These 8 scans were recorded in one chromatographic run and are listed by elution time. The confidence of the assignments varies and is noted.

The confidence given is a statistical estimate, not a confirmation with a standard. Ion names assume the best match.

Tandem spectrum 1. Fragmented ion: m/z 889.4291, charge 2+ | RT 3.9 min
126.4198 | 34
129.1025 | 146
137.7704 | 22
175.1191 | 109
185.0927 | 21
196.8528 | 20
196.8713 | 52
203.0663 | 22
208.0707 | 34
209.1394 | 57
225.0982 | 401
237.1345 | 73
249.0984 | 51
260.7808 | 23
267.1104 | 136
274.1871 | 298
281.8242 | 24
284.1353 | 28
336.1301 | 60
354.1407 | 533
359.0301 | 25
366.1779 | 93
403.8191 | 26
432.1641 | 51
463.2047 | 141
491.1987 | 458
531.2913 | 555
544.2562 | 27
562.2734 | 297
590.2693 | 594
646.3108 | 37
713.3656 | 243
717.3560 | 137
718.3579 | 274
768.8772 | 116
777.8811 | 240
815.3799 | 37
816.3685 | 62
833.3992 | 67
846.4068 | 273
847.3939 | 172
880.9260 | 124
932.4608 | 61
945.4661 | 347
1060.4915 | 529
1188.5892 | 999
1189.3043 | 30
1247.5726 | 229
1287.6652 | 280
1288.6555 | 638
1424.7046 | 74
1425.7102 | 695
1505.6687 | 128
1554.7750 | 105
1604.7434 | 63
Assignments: 175.1191 y1+ +R, 274.1871 y2+ +V, 531.2913 y4+ +QE, 646.3108 y5+ +D, 717.3560 y6+ +A, 846.4068 y7+ +E, 945.4661 y8+ +V, 1060.4915 y9+ +D, 1188.5892 y10+ +K, 1287.6652 y11+ +V, 1424.7046 y12+ +H, 225.0982 b2+ +SH, 354.1407 b3+ +E, 491.1987 b4+ +H, 590.2693 b5+ +V, 718.3579 b6+ +K, 833.3992 b7+ +D, 932.4608 b8+ +V, 1247.5726 b11+ +EAD, 768.8772 y13-NH3++, 336.1301 b3-H2O+, 815.3799 b7-H2O+, 816.3685 b7-NH3+, 463.2047 a4+, 562.2734 a5+, 880.9260 prec-NH3++, 209.1394 int HV-CO, 237.1345 int HV, 249.0984 int HE-H2O, 267.1104 int HE, 366.1779 int EHV
Candidate sequences:
1. SHEHVKDVEADQEVR	99%
Mods: none

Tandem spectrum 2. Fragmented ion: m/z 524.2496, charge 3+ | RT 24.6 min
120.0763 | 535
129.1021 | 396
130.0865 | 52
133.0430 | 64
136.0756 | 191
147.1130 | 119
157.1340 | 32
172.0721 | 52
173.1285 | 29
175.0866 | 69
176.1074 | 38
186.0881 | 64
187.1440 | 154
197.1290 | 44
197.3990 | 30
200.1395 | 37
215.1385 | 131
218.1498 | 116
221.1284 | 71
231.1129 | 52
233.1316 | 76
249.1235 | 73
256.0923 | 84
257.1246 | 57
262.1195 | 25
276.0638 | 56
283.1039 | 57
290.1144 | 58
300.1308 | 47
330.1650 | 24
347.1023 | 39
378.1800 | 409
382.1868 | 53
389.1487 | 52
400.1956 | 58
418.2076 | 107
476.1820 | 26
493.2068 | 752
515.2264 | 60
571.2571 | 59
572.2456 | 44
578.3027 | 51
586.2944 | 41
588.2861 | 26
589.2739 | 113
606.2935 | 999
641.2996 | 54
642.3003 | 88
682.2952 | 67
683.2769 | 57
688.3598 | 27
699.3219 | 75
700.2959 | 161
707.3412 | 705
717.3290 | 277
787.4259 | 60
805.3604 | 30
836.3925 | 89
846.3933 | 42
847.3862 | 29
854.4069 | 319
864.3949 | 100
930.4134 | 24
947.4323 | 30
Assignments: 147.1130 y1+ +K, 218.1498 y2+ +A, 378.1800 y3+ +C(+57.02), 493.2068 y4+ +D, 606.2935 y5+ +I, 707.3412 y6+ +T, 854.4069 y7+ +F, 418.2076 b3+ +KSW(+15.99), 589.2739 b5+ +NG, 717.3290 b6+ +Q, 864.3949 b7+ +F, 129.1021 y1-H2O+, 130.0865 y1-NH3+, 200.1395 y2-H2O+, 476.1820 y4-NH3+, 588.2861 y5-H2O+, 836.3925 y7-H2O+, 400.1956 b3-H2O+, 515.2264 b4-NH3+, 571.2571 b5-H2O+, 572.2456 b5-NH3+, 699.3219 b6-H2O+, 700.2959 b6-NH3+, 846.3933 b7-H2O+, 947.4323 b8-H2O+, 172.0721 int NG, 186.0881 int GQ, 187.1440 int TI-CO, 197.1290 int TI-H2O, 215.1385 int TI, 221.1284 int FT-CO, 231.1129 int FT-H2O, 249.1235 int FT, 262.1195 int SW(+15.99)-CO, 276.0638 int DC(+57.02), 290.1144 int SW(+15.99), 300.1308 int NGQ, 330.1650 int TID, 347.1023 int DC(+57.02)A, 389.1487 int IDC(+57.02), 133.0430 immonium C(cam)
Candidate sequences:
1. KSW(+15.99)NGQFTIDC(+57.02)AK	75%

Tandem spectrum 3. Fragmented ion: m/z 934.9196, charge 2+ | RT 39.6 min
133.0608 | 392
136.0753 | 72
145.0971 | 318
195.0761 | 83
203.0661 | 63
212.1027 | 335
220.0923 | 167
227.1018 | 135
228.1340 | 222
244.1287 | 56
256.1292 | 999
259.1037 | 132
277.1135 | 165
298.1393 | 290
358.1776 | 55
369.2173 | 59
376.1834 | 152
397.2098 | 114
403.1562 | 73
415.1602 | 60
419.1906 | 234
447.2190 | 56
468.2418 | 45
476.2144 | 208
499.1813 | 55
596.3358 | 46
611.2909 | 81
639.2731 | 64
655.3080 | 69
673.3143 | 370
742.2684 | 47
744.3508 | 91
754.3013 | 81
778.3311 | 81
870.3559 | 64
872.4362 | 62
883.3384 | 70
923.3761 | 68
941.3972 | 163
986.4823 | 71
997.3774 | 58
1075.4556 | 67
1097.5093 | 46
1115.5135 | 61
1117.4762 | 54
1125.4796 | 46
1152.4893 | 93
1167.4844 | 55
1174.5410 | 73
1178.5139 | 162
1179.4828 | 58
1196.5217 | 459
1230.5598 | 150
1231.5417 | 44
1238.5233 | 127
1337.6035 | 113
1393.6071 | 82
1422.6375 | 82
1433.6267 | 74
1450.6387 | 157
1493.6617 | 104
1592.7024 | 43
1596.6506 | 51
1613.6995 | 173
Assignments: 133.0608 y1+ +N, 220.0923 y2+ +S, 277.1135 y3+ +G, 376.1834 y4+ +V, 447.2190 y5+ +A, 673.3143 y7+ +PE, 744.3508 y8+ +A, 872.4362 y9+ +K, 986.4823 y10+ +N, 1115.5135 y11+ +E, 1230.5598 y12+ +D, 1393.6071 y13+ +Y, 1450.6387 y14+ +G, 1613.6995 y15+ +Y, 256.1292 b2+ +(+26.02)-TQ, 419.1906 b3+ +Y, 476.2144 b4+ +G, 639.2731 b5+ +Y, 754.3013 b6+ +D, 883.3384 b7+ +E, 997.3774 b8+ +N, 1125.4796 b9+ +K, 1196.5217 b10+ +A, 1422.6375 b12+ +PE, 1493.6617 b13+ +A, 1592.7024 b14+ +V, 203.0661 y2-NH3+, 259.1037 y3-H2O+, 358.1776 y4-H2O+, 655.3080 y7-H2O+, 1097.5093 y11-H2O+, 1433.6267 y14-NH3+, 1596.6506 y15-NH3+, 1178.5139 b10-H2O+, 1179.4828 b10-NH3+, 228.1340 a2+, 227.1018 int PE, 244.1287 int VGS, 298.1393 int APE, 397.2098 int PEAV, 499.1813 int YGYD, 136.0753 immonium Y
Candidate sequences:
1. (+26.02)-TQYGYDENKAPEAVGSN	60%

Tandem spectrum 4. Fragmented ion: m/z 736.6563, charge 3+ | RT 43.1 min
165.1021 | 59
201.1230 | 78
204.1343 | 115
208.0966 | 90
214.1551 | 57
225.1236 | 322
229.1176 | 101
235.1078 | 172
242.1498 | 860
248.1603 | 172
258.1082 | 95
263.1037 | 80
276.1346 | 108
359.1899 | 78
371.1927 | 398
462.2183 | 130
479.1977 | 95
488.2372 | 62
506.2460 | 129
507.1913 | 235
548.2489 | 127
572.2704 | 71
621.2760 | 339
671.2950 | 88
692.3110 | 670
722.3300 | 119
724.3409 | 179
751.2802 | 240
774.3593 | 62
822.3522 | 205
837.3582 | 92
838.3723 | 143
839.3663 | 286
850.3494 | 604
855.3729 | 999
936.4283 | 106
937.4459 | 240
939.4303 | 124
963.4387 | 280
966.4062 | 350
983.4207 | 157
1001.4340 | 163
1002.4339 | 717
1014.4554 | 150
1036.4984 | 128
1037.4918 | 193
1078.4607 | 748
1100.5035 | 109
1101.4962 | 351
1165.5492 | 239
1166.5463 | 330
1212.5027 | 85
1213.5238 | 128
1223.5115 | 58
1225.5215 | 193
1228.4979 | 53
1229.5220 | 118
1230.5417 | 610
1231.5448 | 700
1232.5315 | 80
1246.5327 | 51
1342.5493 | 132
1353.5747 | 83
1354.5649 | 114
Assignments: 248.1603 y2+ +TK, 506.2460 y4+ +EE, 621.2760 y5+ +D, 692.3110 y6+ +A, 855.3729 y7+ +Y, 983.4207 y8+ +Q, 507.1913 b5+, 751.2802 b7+ +PM(+15.99), 850.3494 b8+ +V, 963.4387 b9+ +I, 1078.4607 b10+ +D, 1225.5215 b11+ +F, 1353.5747 b12+ +Q, 359.1899 y3-H2O+, 488.2372 y4-H2O+, 837.3582 y7-H2O+, 966.4062 y8-NH3+, 1228.4979 y10-NH3+, 671.2950 y11-NH3++, 479.1977 a5+, 822.3522 a8+, 572.2704 int PM(+15.99)VID
Candidate sequences:
1. N(-17.03)GNTHPM(+15.99)VIDFQYADEETK	35%
2. NGN(-17.03)THPM(+15.99)VIDFQYADEETK	35%
Same sequence; the site is what is uncertain.

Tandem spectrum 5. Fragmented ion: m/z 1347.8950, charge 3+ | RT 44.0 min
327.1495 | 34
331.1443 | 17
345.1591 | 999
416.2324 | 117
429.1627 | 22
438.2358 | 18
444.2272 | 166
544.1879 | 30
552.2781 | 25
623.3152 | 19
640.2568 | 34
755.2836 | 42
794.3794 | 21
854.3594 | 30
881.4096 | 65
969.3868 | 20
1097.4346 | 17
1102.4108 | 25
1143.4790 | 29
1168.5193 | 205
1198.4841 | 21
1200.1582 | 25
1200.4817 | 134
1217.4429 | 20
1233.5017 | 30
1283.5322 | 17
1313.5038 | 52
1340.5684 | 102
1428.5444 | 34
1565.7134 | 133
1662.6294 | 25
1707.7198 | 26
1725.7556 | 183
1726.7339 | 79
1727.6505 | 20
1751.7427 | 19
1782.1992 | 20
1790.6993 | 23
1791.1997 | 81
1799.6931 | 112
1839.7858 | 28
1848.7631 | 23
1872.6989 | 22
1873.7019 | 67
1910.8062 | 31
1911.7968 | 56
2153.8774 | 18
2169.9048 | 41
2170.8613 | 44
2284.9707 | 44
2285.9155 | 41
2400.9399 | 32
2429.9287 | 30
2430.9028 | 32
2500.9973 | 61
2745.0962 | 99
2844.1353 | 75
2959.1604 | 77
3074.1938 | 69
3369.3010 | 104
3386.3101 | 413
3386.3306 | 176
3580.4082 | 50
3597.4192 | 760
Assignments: 438.2358 y3+ +YQK, 552.2781 y4+ +N, 623.3152 y5+ +A, 794.3794 y7+ +GN, 881.4096 y8+ +S, 1168.5193 y11+ +GTE, 1283.5322 y12+ +D, 1340.5684 y13+ +G, 1565.7134 y15+ +PK, 1725.7556 y16+ +C(+57.02), 1911.7968 y18+ +AD, 2285.9155 y21+ +DC(+57.02)V, 1143.4790 y21++, 1200.4817 y22++ +N, 2500.9973 y23+ +T, 2745.0962 y25+ +N(+0.98)E, 2844.1353 y26+ +V, 2959.1604 y27+ +D, 3074.1938 y28+ +D, 1799.6931 y33++, 345.1591 b3+ +C(+57.02)IA, 444.2272 b4+ +V, 1198.4841 b11+, 1707.7198 y16-H2O+, 854.3594 y16-H2O++, 2153.8774 y20-NH3+, 3369.3010 y31-H2O+, 3580.4082 y33-H2O+, 1790.6993 y33-H2O++, 1791.1997 y33-NH3++, 327.1495 b3-H2O+, 416.2324 a4+, 331.1443 int C(+57.02)VA, 429.1627 int PSED, 544.1879 int PSEDD, 640.2568 int PNPSED
Candidate sequences:
1. C(+57.02)IAVPNPSEDDVN(+0.98)ETNDC(+57.02)VADC(+57.02)PKGDGTESGNANYQK	50%
2. C(+57.02)IAVPNPSEDDVNETN(+0.98)DC(+57.02)VADC(+57.02)PKGDGTESGNANYQK	30%
3. C(+57.02)IAVPNPSEDDVNETNDC(+57.02)VADC(+57.02)PKGDGTESGNANYQK isolated at M+1	10%
4. C(+57.02)IAVPN(+0.98)PSEDDVNETNDC(+57.02)VADC(+57.02)PKGDGTESGNANYQK	5%

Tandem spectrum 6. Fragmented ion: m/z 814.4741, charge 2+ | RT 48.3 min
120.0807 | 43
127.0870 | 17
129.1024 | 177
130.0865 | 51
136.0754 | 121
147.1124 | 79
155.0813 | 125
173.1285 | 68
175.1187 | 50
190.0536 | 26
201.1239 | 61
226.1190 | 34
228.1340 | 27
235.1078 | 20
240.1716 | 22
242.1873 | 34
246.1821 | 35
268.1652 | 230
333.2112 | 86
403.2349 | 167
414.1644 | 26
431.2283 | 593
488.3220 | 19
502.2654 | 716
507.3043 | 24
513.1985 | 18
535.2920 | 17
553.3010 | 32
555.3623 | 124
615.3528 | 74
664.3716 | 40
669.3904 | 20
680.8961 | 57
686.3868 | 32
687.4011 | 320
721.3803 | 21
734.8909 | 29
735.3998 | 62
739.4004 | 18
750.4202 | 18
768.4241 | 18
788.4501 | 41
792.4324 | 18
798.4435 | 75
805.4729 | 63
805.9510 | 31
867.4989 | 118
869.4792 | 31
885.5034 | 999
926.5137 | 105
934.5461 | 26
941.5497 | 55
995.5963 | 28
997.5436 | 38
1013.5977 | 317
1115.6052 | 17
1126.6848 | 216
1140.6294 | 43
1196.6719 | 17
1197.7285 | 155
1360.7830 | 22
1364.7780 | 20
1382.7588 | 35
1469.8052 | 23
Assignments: 147.1124 y1+ +K, 246.1821 y2+ +V, 333.2112 y3+ +S, 687.4011 y7+, 788.4501 y8+ +T, 885.5034 y9+ +P, 1013.5977 y10+ +K, 507.3043 y10++, 1126.6848 y11+ +L, 1197.7285 y12+ +A, 1360.7830 y13+ +Y, 680.8961 y13++, 155.0813 b2+ +(+26.02)-AG, 268.1652 b3+ +L, 431.2283 b4+ +Y, 502.2654 b5+ +A, 615.3528 b6+ +L, 941.5497 b9+ +KPT, 1196.6719 b12+ +PGT, 1382.7588 b14+ +VS, 129.1024 y1-H2O+, 130.0865 y1-NH3+, 669.3904 y7-H2O+, 867.4989 y9-H2O+, 995.5963 y10-H2O+, 127.0870 a2+, 240.1716 a3+, 403.2349 a4+, 805.4729 prec-H2O++, 805.9510 prec-NH3++, 173.1285 int TV-CO, 201.1239 int TV, 235.1078 int YA, 242.1873 int LK, 553.3010 int PTPGTV, 136.0754 immonium Y
Candidate sequences:
1. (+26.02)-AGLYALKPTPGTVSVK	90%
Mods: an acetaldehyde adduct on the N-terminus

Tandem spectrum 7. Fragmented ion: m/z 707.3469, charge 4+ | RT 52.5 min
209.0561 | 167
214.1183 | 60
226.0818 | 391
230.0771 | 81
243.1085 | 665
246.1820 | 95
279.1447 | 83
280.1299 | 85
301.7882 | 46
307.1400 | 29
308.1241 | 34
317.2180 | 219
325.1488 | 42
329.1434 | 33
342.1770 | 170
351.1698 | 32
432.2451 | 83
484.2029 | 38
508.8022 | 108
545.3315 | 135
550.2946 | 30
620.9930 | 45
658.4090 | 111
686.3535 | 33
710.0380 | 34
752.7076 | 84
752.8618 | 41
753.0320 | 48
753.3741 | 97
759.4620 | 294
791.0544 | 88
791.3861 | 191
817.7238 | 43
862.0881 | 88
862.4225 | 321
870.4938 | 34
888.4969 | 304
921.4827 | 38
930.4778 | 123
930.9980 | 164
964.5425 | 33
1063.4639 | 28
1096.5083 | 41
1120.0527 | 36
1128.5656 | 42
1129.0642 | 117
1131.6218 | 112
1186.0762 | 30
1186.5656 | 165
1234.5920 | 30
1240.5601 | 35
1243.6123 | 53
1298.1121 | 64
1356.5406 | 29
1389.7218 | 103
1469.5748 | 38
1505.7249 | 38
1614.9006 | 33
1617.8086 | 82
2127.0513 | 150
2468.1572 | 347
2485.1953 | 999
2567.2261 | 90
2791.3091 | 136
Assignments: 246.1820 y2+ +VK, 317.2180 y3+ +A, 432.2451 y4+ +D, 545.3315 y5+ +L, 658.4090 y6+ +I, 759.4620 y7+ +T, 888.4969 y8+ +E, 508.8022 y9++ +K, 1131.6218 y10+ +D, 1389.7218 y12+ +EE, 752.8618 y13++ +D, 1617.8086 y14+ +I, 930.4778 y17++ +GGK, 2127.0513 y20+ +D(-18.01)GL, 1128.5656 y21++ +E, 752.7076 y21+++, 1186.0762 y22++ +D, 791.0544 y22+++, 2485.1953 y23+ +N, 862.0881 y24+++ +V, 243.1085 b2+ +NQ, 342.1770 b3+ +V, 870.4938 y8-H2O+, 686.3535 y12-H2O++, 921.4827 y17-H2O++, 1120.0527 y21-NH3++, 2468.1572 y23-NH3+, 1234.5920 y23-NH3++, 2567.2261 y24-NH3+, 226.0818 b2-NH3+, 325.1488 b3-NH3+, 214.1183 int VN, 230.0771 int ND, 329.1434 int VND, 791.3861 y22+++ 13C
Candidate sequences:
1. NQVNDED(-18.01)GLGGKIDEEDKETILDAVK	70%
2. NQVNDE(-18.01)DGLGGKIDEEDKETILDAVK	10%
3. NQVND(-18.01)EDGLGGKIDEEDKETILDAVK	10%
Same sequence; the site is what is uncertain.

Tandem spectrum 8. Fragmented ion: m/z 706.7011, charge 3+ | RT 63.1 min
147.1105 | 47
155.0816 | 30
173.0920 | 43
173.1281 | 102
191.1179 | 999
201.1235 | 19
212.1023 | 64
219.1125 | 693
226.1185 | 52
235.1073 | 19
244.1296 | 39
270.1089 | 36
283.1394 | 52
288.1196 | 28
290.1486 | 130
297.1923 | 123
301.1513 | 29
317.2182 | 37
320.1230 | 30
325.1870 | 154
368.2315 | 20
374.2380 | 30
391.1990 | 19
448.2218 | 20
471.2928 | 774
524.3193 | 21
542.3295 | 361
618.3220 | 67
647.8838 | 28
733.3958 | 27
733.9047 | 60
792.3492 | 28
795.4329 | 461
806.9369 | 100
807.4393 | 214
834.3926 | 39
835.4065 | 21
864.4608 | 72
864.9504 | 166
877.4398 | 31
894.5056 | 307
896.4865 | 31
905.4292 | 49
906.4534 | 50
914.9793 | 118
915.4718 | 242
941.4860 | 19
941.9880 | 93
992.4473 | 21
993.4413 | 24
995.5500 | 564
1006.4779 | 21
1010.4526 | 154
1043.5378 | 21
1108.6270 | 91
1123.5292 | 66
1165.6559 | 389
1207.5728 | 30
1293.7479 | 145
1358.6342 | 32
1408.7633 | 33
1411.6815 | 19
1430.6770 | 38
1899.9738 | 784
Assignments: 147.1105 y1+ +K, 317.2182 y3+ +GI, 374.2380 y4+ +G, 471.2928 y5+ +P, 542.3295 y6+ +A, 795.4329 y9+ +N(-17.03)GV, 894.5056 y10+ +V, 995.5500 y11+ +T, 1108.6270 y12+ +I, 1165.6559 y13+ +G, 1293.7479 y14+ +K, 1408.7633 y15+ +D, 733.3958 y16++ +G, 806.9369 y17++ +F, 864.4608 y18++ +D, 914.9793 y19++ +T, 1899.9738 y20+ +A, 219.1125 b2+ +AF, 290.1486 b3+ +A, 391.1990 b4+ +T, 1010.4526 b10+, 1123.5292 b11+ +I, 906.4534 y19-NH3++, 941.4860 y20-H2O++, 941.9880 y20-NH3++, 992.4473 b10-H2O+, 993.4413 b10-NH3+, 1207.5728 b12-NH3+, 191.1179 a2+, 155.0816 int PG, 173.0920 int AT, 173.1281 int TV-CO, 201.1235 int TV, 212.1023 int PGG, 226.1185 int APG, 244.1296 int DK, 270.1089 int ATD-H2O, 283.1394 int APGG, 288.1196 int ATD, 301.1513 int GDK, 320.1230 int DFG, 325.1870 int GVAP
Candidate sequences:
1. AFATDFGDKGITVN(-17.03)GVAPGGIK	70%

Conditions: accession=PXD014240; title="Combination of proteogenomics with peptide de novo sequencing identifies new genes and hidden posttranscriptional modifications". The sample was prepared from Sordaria macrospora. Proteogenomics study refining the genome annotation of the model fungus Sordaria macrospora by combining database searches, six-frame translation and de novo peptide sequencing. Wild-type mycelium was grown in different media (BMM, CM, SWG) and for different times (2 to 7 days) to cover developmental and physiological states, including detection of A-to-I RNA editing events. Sample conditions: strain: R19027 (wild type); genotype: wild type; genome: PRJNA391581; material: mycelium; time: 7 days; medium: BMM liquid medium; method: trypsin digestion, pH 8. The protein sample was treated with trypsin for digestion.